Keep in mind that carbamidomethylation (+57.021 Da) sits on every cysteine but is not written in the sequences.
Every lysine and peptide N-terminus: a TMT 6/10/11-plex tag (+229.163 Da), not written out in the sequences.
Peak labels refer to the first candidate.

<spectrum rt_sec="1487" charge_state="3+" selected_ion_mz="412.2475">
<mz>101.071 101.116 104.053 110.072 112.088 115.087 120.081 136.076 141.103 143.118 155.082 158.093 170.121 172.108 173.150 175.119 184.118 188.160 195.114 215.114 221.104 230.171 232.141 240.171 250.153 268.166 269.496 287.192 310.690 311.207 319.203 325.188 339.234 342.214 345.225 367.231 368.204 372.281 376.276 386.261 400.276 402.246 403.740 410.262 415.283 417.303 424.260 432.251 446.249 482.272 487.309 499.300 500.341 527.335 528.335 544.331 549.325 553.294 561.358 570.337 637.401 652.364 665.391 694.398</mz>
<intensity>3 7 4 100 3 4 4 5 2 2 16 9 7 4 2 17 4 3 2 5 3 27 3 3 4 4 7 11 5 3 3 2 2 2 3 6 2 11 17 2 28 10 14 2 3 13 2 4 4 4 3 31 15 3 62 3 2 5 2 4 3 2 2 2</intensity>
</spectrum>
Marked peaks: imm Q at 101.07, imm H at 110.07, imm R-17 at 112.09, internal PG at 155.08, y1-17 at 158.09, y1 at 175.12, y2-17 at 215.11, tag ion at 230.17, y2 at 232.14, y5^2+ at 250.15, internal PGI at 268.17, b1 at 287.19, internal PGIG at 325.19, y3 at 345.23, a2 at 372.28, b2 at 400.28, y4 at 402.25, y5-17 at 482.27, y5 at 499.30, a3 at 500.34, b3 at 528.34, y6 at 570.34, a4 at 637.40, b4 at 665.39
Plausible peptides:
* GLQHAPGIGR (prob. 0.99)
Modified residues: only the fixed ones; Matched intensity: 69%; Bond coverage: 9 of 9; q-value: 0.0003; Protein: FAD-dependent oxidoreductase domain-containing protein 1 (Foxred1, Q3TQB2); Location: 442-451; Organism: Mus musculus

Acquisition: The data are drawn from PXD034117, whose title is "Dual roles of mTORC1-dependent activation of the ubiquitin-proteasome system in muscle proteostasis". The sample was obtained from Mus musculus. Experimental condition: material: skeletal muscle. Proteolysis: trypsin. The peptides were measured on Q Exactive HF.